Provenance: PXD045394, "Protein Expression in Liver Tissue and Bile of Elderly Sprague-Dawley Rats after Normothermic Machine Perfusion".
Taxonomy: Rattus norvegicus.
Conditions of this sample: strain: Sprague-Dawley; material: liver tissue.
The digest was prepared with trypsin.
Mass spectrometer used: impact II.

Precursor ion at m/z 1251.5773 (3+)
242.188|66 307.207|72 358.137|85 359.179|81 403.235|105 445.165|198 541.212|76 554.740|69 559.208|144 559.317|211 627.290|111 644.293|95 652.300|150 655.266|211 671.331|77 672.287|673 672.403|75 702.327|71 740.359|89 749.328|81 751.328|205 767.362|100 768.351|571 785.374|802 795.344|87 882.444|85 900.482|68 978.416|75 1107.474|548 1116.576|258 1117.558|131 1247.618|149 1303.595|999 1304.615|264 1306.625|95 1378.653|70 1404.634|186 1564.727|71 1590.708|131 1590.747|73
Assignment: NSNENLLPGYLKPETMVMMWTPVPNTEMSWDK
How sure: very likely, 90%
Other contenders: -
Monoisotopic mass: 3751.7394 Da; Precursor error: -7.8 ppm; Matched intensity: 65%; Bonds covered: 8 of 31; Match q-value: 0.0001; Source protein: Serine beta-lactamase-like protein LACTB, mitochondrial (Lactb, D3ZFJ6); Protein positions: 428-459; Species: Rattus norvegicus
Fragment matches:
b4+: 445.165
b5+: 559.208
internal PGYLK: 559.317
a6+: 644.293
y11++: 652.300
b6-NH3+: 655.266
b6+: 672.287
b7-H2O+: 767.362
b7-NH3+: 768.351
b7+: 785.374
y9+: 1107.474
y11+: 1303.595
y12+: 1404.634
y13+: 1590.708